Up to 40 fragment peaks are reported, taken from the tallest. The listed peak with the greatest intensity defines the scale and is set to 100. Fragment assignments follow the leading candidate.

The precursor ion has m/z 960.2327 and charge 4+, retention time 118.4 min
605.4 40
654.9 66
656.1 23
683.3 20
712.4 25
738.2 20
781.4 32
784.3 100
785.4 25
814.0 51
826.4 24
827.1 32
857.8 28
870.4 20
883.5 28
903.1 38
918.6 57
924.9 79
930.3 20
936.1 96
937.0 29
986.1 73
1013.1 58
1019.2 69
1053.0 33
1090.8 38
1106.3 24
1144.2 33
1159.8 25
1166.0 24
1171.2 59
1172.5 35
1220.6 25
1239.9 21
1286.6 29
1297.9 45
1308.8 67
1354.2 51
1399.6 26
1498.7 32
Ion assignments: b5(2+) (605.4); y5 (683.3); y6 (784.3); y6 iso1 (785.4); y7 (883.5); b12(2+) (1013.1); b14(2+) (1106.3); b16(2+) (1220.6); y12 (1399.6); y13 (1498.7)
Call: [+304.2071]-K[+304.2071]MDLIDLEDETIDAEVMNSLAVTMDDFR
Est. probability: 0.90
Close rivals: -
Calculated mass: 3836.9019 Da | Mass error: -0.1 ppm | Bonds covered: 8 of 27 | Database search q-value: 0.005 | Protein match: Transitional endoplasmic reticulum ATPase (VCP, P55072) | Organism: Homo sapiens | Neutral mass: 3836.902 Da | Order not shown by the fragments: K1-I5, D6-I12, D13-A14, M17-A21, M24-R28

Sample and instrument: Species sampled: Homo sapiens. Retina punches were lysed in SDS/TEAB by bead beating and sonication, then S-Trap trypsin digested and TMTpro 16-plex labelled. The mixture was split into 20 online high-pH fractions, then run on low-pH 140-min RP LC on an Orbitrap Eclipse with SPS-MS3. Recorded for this sample: material: retina (macular punch inferior to fovea); mixed in multiplex: post-mortem interval 12 h and 18 h, 7 donors; fraction: high pH fraction 26% acetonitrile. The peptides come from proteins digested with trypsin. The mass spectrometer used was Orbitrap Eclipse, with CID as the fragmentation method. The fragment scans are low resolution (about ±0.5 m/z).